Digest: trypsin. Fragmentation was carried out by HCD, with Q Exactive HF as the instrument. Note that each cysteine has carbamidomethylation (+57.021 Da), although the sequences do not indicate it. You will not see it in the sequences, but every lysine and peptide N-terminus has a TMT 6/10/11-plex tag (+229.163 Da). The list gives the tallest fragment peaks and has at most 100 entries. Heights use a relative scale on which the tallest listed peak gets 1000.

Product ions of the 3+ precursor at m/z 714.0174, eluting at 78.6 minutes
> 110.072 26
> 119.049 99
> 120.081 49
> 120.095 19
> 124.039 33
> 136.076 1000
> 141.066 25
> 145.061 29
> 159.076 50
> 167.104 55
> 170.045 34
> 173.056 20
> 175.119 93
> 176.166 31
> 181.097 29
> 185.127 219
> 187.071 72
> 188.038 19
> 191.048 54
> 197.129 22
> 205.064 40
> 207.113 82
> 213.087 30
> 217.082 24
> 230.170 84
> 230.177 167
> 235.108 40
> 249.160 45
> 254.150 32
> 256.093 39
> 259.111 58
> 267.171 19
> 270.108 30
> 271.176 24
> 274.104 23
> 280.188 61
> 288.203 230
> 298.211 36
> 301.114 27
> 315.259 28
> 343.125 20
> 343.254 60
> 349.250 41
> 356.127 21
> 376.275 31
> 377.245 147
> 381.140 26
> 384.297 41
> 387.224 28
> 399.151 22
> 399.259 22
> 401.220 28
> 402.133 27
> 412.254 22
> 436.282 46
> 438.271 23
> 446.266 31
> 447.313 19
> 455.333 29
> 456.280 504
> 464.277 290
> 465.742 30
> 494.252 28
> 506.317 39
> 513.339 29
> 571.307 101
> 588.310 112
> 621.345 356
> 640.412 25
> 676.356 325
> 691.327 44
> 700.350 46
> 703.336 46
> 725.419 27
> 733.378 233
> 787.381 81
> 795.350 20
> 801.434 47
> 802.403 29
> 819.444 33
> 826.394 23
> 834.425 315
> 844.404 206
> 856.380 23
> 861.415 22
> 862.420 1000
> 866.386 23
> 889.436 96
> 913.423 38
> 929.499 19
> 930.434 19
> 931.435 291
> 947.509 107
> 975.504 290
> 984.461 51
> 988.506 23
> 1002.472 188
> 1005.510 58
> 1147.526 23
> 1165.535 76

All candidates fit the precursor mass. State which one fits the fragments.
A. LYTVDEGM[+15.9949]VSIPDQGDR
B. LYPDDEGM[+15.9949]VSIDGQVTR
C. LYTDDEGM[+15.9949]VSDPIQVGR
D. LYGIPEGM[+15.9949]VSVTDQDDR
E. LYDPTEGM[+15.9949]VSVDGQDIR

Choice E, LYDPTEGM[+15.9949]VSVDGQDIR.

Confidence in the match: 0.99
Assignments: 136.076: imm. Y; 175.119: y1; 230.170: cleaved tag; 271.176: y2-NH3; 288.203: y2; 301.114: DGQ internal; 315.259: a1; 343.254: b1; 506.317: b2; 588.310: y5; 621.345: b3; 703.336: y6; 801.434: b5-H2O; 802.403: y7; 819.444: b5; 889.436: y8; 988.506: y9; 1005.510: b7